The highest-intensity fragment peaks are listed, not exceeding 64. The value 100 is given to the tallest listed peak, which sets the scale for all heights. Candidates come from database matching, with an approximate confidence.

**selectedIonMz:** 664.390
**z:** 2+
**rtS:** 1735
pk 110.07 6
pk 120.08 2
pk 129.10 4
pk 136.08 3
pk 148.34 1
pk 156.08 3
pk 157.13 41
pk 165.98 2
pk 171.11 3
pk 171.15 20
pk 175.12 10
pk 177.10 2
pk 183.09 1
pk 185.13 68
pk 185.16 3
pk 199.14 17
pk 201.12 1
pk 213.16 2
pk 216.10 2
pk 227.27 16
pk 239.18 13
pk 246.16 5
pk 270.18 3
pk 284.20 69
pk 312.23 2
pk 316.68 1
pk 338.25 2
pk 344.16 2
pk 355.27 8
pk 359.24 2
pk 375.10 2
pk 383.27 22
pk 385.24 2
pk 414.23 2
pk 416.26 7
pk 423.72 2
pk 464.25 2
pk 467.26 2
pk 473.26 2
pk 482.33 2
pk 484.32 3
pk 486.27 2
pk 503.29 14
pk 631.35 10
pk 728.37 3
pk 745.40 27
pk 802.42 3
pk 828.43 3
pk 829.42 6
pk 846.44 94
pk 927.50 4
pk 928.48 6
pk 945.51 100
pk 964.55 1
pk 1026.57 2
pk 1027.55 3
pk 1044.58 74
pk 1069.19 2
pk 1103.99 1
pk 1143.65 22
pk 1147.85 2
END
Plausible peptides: {"ALVVVTNQSGIAR": "confident"}
PTMs: none
Elemental formula: C57H102N18O18
Calculated mass: 1326.7619 Da
Share of listed intensity explained: 90%
Bonds covered: 11 of 12
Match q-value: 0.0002
Neutral mass: 1326.765 Da
Peptide ends: one end was not made by the enzyme
Matched peaks: 157.13 a(2) | 171.11 int(GI) | 171.15 int(VV-CO) | 175.12 y(1) | 185.13 b(2) | 185.16 int(LV-CO) | 199.14 int(VV) | 201.12 int(VT) | 213.16 int(LV) | 216.10 int(TN) | 246.16 y(2) | 284.20 b(3) | 312.23 int(LVV) | 344.16 int(TNQ) | 355.27 a(4) | 359.24 y(3) | 383.27 b(4) | 414.23 int(VVTN) | 416.26 y(4) | 423.72 y(8)++ | 464.25 y(9)-H2O++ | 473.26 y(9)++ | 482.33 b(5) | 486.27 y(5)-NH3 | 503.29 y(5) | 631.35 y(6) | 728.37 y(7)-NH3 | 745.40 y(7) | 828.43 y(8)-H2O | 829.42 y(8)-NH3 | 846.44 y(8) | 927.50 y(9)-H2O | 928.48 y(9)-NH3 | 945.51 y(9) | 1026.57 y(10)-H2O | 1027.55 y(10)-NH3 | 1044.58 y(10) | 1143.65 y(11)

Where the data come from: Proteins were subjected to digestion with trypsin. Ion dissociation was performed by HCD.